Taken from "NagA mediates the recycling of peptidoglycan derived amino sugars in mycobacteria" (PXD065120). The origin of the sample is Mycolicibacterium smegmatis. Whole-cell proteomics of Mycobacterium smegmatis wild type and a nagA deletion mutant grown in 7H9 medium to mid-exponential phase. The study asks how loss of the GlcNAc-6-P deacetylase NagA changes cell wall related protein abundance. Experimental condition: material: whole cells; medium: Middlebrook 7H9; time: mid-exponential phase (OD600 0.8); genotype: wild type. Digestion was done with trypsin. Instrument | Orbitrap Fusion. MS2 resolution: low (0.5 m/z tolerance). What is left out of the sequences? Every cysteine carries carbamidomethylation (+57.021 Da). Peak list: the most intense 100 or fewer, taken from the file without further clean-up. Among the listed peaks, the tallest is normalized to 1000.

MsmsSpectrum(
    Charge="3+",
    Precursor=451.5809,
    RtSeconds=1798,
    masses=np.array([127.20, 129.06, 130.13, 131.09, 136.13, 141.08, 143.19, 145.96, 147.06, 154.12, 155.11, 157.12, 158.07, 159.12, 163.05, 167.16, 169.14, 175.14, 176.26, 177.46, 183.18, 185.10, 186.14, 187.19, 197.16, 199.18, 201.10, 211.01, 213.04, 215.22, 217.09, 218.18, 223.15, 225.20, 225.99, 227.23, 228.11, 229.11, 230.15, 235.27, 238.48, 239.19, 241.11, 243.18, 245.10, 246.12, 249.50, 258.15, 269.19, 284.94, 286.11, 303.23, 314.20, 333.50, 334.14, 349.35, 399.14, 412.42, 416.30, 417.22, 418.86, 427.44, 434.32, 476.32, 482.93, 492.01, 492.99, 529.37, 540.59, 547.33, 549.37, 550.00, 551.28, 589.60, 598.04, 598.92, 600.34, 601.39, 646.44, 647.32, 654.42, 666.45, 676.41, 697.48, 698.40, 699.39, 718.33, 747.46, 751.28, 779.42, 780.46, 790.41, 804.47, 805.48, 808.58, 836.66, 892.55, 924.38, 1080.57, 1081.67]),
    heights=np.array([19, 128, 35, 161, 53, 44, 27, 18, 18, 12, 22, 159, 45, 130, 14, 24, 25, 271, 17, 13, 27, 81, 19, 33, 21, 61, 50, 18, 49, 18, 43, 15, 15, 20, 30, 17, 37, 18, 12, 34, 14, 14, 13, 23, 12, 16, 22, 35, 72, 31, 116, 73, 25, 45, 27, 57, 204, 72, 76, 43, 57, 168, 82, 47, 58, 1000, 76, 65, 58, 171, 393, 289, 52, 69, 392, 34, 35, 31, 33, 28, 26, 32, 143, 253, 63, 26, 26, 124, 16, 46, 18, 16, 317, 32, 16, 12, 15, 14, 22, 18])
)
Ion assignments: 131.09 [a2] | 141.08 [b2-H2O] | 157.12 [y1-H2O] | 159.12 [b2] | 175.14 [y1] | 286.11 [y2-NH3] | 303.23 [y2] | 349.35 [y6++] | 399.14 [y10+++ or y3-NH3] | 416.30 [y3] | 427.44 [y7++] | 492.01 [y8++] | 529.37 [y4] | 549.37 [y9++] | 598.04 [y10++] | 600.34 [y5] | 697.48 [y6] | 698.40 [y6 iso1]
First choice: ASPDERPALLQR (very strong)
Mods: none | Chemical formula: C57H97N19O19 | Calculated mass: 1351.7208 Da | Precursor mass error: +0.0 ppm | Backbone bonds with an ion: 10 of 11 | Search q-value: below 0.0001 | Protein: Serine--tRNA ligase (serS, A0R638) | Protein positions: 62-73 | Species: Mycolicibacterium smegmatis | Observed mass: 1351.721 Da